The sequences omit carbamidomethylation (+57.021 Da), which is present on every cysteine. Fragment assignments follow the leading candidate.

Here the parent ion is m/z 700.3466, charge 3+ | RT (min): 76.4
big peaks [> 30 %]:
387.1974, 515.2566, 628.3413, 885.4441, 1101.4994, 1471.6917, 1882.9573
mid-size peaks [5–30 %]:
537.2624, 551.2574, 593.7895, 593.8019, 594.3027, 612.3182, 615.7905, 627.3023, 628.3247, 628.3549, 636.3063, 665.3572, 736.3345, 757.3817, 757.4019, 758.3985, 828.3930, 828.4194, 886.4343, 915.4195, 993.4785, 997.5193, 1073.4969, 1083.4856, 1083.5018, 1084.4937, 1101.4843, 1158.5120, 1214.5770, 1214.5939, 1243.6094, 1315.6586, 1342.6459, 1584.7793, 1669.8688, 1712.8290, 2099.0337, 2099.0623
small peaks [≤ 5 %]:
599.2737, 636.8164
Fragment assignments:
  885.4441 y8
  387.1974 y3
  1101.4994 b9
  628.3413 y5
  1471.6917 b13
  515.2566 y4
  828.4194 y7
  757.3817 y6
  551.2574 b9^2
  1084.4937 b9-H2O 13C
  1342.6459 b12
  1214.5770 b10
  1083.4856 b9-H2O
  1712.8290 b15
  993.4785 y17^2
  915.4195 b8
  636.3063 b11^2
  627.3023 b11-H2O^2
  828.3930 b7
  1584.7793 b14
  736.3345 b13^2
Peptide: IYEGHDLSWLGAELQPDR
Probability: 0.99
Chemical formula: C94H139N25O30
Mass error: +2.9 ppm
Precursor neutral mass: 2098.018 Da
Residues whose order the peaks leave open: Y2-L7, P16-R18

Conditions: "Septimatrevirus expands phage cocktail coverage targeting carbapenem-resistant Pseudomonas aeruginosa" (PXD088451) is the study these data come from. The peptides result from digestion with trypsin. The instrument was timsTOF HT.